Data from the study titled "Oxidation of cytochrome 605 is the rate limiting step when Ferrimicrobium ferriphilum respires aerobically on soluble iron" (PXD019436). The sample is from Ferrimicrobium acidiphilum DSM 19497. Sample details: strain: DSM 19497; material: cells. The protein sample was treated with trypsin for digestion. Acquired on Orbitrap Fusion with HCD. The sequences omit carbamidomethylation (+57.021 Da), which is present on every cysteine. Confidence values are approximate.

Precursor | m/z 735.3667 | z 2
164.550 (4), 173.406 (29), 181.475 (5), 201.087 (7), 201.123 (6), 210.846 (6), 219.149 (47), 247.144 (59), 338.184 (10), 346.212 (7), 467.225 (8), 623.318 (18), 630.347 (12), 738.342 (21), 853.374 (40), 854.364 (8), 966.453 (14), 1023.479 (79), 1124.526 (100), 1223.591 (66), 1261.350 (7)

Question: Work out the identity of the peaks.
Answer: 338.184 -> y2, 467.225 -> y3, 623.318 -> y5, 738.342 -> y6, 853.374 -> y7, 966.453 -> y8, 1023.479 -> y9, 1124.526 -> y10, 1223.591 -> y11, 247.144 -> b2, 346.212 -> b3, 219.149 -> a2, 201.123 -> internal VT

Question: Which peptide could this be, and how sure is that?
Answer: FVVTGLDDGVEYR (confidence 0.99)